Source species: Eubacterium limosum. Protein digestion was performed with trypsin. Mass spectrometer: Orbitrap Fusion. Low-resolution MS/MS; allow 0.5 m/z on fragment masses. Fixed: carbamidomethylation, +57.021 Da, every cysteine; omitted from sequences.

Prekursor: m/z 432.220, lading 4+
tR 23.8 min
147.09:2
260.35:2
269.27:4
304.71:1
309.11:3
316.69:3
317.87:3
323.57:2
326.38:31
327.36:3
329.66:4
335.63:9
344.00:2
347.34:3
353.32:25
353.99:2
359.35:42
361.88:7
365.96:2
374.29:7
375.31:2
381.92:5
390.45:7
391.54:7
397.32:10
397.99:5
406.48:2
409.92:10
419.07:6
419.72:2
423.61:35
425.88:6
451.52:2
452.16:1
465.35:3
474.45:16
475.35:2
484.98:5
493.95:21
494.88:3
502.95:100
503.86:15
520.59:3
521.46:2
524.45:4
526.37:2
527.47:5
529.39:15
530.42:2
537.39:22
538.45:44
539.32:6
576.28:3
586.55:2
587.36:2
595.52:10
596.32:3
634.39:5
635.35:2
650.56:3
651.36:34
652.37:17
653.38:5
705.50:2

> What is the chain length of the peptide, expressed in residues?
15 residues.

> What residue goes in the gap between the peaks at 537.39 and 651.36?
The gap amounts to 113.97; the matching residue is asparagine (N) at residue mass 114.04.

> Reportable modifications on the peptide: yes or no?
No.

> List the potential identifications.
HIHLSTEEGANYNLK [secure, 99%]

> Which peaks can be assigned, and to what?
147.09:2 n/a
260.35:2 n/a
269.27:4 n/a
304.71:1 n/a
309.11:3 n/a
316.69:3 n/a
317.87:3 n/a
323.57:2 n/a
326.38:31 y5 2+
327.36:3 n/a
329.66:4 n/a
335.63:9 b9 3+
344.00:2 n/a
347.34:3 n/a
353.32:25 n/a
353.99:2 n/a
359.35:42 b10 3+
361.88:7 n/a
365.96:2 n/a
374.29:7 y3
375.31:2 y3 iso1
381.92:5 n/a
390.45:7 n/a
391.54:7 n/a
397.32:10 b11 3+
397.99:5 n/a
406.48:2 n/a
409.92:10 b7 2+
419.07:6 n/a
419.72:2 n/a
423.61:35 n/a
425.88:6 n/a
451.52:2 n/a
452.16:1 n/a
465.35:3 n/a
474.45:16 b8 2+
475.35:2 n/a
484.98:5 n/a
493.95:21 b9-H2O 2+
494.88:3 n/a
502.95:100 b9 2+
503.86:15 n/a
520.59:3 n/a
521.46:2 n/a
524.45:4 n/a
526.37:2 n/a
527.47:5 n/a
529.39:15 b10-H2O 2+
530.42:2 n/a
537.39:22 y4
538.45:44 b10 2+
539.32:6 n/a
576.28:3 n/a
586.55:2 n/a
587.36:2 n/a
595.52:10 b11 2+
596.32:3 n/a
634.39:5 n/a
635.35:2 n/a
650.56:3 n/a
651.36:34 y5
652.37:17 y5 iso1
653.38:5 n/a
705.50:2 n/a

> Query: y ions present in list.
y3, y4 and y5.

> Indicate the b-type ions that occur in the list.
b7, b8, b9, b10 and b11.

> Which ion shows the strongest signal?
At m/z 502.95: b9 2+, corresponding to the first 9 residues (HIHLSTEEG), charge 2+.

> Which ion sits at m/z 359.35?
The ion observed at m/z 359.35 is b10 3+. It represents the first 10 residues (HIHLSTEEGA), charge 3+.